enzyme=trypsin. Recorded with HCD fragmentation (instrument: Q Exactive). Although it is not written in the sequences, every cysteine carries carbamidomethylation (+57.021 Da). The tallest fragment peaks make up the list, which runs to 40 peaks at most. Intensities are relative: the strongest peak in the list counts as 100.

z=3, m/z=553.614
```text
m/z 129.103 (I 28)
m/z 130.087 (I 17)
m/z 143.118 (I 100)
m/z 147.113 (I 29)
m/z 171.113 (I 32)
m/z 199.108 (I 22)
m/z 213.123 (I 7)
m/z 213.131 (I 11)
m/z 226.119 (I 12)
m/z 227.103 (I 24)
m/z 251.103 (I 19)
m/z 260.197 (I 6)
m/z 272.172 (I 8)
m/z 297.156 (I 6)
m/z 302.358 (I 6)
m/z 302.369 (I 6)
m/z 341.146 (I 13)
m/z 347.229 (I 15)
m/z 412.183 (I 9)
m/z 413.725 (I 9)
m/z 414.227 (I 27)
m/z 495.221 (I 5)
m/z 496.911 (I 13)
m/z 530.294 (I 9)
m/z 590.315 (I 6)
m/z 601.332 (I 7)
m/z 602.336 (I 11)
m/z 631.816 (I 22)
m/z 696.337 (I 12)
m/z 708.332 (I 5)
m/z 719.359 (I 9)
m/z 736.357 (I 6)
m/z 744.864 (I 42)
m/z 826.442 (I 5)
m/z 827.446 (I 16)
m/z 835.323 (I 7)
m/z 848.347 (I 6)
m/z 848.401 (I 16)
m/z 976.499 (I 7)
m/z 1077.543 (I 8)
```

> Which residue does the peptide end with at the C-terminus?
Lysine, written K.

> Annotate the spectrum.
129.103: y_1-18 | 130.087: y_1-17 | 143.118: a_2 | 147.113: y_1 | 171.113: b_2 | 199.108: internal-PE-28 | 227.103: internal-PE | 260.197: y_2 | 341.146: internal-PEN | 347.229: y_3 | 412.183: internal-PENA | 496.911: y_13^3+ | 590.315: y_5 | 631.816: y_11^2+ | 696.337: y_12^2+ | 719.359: y_6 | 736.357: y_13-17^2+ | 744.864: y_13^2+ | 848.401: y_7 | 976.499: y_8 | 1077.543: y_9

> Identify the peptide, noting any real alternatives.
1. AVPENATKEEQDSIK (confidence 99%)